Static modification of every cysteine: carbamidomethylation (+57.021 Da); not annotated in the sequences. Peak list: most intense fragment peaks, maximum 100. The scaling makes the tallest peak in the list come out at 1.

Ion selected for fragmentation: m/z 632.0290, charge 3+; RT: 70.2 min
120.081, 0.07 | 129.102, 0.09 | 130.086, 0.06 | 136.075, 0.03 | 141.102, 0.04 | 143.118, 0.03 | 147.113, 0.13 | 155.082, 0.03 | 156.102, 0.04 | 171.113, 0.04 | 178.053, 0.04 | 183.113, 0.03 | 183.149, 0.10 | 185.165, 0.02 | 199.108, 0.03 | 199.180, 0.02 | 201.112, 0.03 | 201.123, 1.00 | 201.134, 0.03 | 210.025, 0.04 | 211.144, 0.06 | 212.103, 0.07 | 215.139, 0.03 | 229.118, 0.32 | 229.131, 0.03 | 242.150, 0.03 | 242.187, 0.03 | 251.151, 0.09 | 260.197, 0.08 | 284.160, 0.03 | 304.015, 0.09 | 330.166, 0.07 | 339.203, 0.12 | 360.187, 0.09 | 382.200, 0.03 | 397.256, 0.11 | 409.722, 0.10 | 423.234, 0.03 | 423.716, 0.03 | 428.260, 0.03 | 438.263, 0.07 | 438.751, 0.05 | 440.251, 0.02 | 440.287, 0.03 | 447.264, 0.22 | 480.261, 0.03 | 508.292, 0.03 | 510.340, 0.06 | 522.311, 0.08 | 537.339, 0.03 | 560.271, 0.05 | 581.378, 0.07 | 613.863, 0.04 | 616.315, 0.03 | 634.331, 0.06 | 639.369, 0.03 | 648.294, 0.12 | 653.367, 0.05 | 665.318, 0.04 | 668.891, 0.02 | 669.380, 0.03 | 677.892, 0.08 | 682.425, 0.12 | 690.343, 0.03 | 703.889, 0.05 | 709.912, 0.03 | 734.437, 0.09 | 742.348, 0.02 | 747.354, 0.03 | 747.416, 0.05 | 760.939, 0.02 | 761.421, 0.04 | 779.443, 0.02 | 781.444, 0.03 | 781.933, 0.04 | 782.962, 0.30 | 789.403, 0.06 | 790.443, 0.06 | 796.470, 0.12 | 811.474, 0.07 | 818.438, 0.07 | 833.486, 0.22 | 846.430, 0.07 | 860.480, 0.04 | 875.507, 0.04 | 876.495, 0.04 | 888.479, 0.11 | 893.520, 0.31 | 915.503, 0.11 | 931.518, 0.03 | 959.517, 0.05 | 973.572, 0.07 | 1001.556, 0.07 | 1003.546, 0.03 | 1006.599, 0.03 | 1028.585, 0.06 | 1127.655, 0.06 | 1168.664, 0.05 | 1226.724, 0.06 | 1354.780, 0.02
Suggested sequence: no peptide assigned

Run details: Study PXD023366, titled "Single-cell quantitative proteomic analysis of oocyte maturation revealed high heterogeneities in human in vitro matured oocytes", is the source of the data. Organism: Homo sapiens. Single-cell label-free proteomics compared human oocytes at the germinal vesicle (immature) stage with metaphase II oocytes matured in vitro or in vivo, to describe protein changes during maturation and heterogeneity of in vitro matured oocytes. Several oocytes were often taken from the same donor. Sample details: material: oocyte (single cell); time: metaphase II; treatment: in vitro maturation. Protein digestion was performed with trypsin. Instrument and fragmentation method: Q Exactive HF, HCD.